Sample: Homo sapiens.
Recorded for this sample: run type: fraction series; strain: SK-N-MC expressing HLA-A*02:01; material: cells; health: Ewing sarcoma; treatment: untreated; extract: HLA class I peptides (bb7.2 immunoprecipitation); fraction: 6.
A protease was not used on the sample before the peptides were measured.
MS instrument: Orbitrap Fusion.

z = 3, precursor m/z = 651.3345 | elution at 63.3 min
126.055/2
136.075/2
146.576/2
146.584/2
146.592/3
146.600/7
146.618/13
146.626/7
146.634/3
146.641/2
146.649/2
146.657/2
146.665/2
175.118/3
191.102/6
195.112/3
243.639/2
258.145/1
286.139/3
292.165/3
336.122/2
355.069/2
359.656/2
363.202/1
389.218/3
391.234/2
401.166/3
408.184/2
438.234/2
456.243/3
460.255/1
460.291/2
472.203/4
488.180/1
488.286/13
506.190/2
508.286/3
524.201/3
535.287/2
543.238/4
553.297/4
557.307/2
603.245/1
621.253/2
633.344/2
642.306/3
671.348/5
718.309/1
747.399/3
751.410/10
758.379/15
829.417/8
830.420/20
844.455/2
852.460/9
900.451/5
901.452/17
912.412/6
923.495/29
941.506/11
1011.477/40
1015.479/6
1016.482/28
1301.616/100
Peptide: SM[+15.9949]TSTPPPPVPPPPPPPATA 99%
Mods: oxidation on M2; Calculated monoisotopic mass: 1950.9761 Da; From protein: Actin-binding protein WASF1 (WASF1, Q92558); Protein positions: 343-362; Organism: Homo sapiens; Observed mass: 1950.982 Da; Residues whose order the peaks leave open: S1-T3, S4-T5, P16-A18, T19-A20
Ions assigned: 191.102 is y2, 456.243 is y5, 553.297 is y6, 747.399 is y8, 844.455 is y9, 941.506 is y10, 336.122 is b3, 524.201 is b5, 621.253 is b6, 718.309 is b7, 912.412 is b9, 1011.477 is b10, 438.234 is y5-H2O, 535.287 is y6-H2O, 923.495 is y10-H2O, 506.190 is b5-H2O, 603.245 is b6-H2O, 286.139 is internal STP, 292.165 is internal PPP, 363.202 is internal PPPA, 389.218 is internal PPPP, 391.234 is internal PPPV, 460.255 is internal PPPPA, 488.286 is internal PPPPV, 557.307 is internal PPPPPA